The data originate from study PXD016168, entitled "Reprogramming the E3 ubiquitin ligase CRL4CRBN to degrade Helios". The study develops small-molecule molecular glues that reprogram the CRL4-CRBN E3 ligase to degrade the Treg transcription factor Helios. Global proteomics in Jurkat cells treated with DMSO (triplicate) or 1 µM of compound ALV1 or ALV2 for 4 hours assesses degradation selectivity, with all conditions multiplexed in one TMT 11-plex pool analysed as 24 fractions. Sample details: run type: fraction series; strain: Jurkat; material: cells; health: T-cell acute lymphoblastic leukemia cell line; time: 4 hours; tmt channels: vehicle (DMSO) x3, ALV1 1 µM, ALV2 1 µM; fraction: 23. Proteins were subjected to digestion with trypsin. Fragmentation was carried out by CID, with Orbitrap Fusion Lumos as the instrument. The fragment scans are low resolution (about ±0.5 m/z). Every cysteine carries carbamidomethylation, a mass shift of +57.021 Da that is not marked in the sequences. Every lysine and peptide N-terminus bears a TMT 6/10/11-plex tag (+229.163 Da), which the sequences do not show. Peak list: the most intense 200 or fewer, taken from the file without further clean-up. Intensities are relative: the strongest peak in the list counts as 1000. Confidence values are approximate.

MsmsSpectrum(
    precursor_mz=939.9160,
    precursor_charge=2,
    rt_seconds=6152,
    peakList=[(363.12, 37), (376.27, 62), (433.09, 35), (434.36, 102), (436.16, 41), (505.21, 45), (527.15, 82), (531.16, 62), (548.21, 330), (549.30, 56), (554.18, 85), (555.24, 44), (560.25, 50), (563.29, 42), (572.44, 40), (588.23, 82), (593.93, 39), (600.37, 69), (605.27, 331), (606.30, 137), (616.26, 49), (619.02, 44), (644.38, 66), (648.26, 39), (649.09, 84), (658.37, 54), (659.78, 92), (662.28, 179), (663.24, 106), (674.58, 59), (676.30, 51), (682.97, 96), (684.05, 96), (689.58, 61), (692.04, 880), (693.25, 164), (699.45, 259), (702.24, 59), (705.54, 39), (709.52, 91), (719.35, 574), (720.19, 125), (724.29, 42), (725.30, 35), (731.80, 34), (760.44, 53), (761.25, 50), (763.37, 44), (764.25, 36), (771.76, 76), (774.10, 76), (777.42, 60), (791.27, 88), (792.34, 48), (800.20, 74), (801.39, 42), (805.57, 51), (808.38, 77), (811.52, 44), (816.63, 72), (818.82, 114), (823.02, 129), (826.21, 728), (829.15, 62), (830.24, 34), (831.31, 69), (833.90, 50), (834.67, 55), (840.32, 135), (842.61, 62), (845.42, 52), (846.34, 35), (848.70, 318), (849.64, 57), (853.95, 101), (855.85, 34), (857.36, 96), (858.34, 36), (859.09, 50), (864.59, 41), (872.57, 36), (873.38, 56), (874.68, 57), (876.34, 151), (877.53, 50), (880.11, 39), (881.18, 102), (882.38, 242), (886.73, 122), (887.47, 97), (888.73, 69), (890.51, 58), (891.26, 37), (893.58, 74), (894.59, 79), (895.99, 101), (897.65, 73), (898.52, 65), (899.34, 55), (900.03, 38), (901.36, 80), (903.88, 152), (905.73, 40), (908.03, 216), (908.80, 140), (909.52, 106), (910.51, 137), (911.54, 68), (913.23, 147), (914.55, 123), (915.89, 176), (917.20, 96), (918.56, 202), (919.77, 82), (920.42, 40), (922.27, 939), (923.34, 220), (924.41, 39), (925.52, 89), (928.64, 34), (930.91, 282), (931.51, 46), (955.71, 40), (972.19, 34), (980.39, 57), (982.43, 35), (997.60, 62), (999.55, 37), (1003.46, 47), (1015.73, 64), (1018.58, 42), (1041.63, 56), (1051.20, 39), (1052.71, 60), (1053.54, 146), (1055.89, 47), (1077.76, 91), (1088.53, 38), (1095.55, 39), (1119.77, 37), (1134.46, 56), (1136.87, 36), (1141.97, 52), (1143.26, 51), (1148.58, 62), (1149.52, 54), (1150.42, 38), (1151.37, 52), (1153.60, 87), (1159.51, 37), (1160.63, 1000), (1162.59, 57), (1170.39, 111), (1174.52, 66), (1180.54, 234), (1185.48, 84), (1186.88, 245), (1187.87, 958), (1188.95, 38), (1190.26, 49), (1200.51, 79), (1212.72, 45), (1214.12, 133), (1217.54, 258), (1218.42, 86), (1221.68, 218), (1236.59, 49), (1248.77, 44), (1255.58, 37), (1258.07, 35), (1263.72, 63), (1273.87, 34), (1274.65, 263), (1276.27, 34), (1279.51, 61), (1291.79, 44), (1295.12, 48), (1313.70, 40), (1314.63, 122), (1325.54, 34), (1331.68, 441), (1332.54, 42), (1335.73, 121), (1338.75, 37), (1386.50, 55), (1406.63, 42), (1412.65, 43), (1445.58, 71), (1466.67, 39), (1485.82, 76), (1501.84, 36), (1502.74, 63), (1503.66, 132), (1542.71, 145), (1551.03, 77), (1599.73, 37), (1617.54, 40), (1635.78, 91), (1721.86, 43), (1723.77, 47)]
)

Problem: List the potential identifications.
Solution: GFGDGYNGYGGGPGGGNF
Assignment confidence: 0.99

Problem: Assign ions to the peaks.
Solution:
b2	434.36
y6	548.21
y6 13C	549.30
y7-NH3 or b4-H2O	588.23
y7	605.27
b4	606.30
y8	662.28
y9-NH3	702.24
y9	719.35
y9 13C	720.19
b6-H2O	808.38
b6	826.21
y10	882.38
p-H2O 2+	930.91
b8-NH3	980.39
y12	1053.54
b9	1160.63
b10-NH3	1200.51
b10	1217.54
b10 13C	1218.42
b11	1274.65
b12-NH3	1314.63
b12	1331.68
b12 13C	1332.54
y16	1445.58
b15	1542.71
b16	1599.73

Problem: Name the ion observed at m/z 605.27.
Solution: The identity of the m/z 605.27 peak is y7: the last 7 residues (GPGGGNF), charge 1+.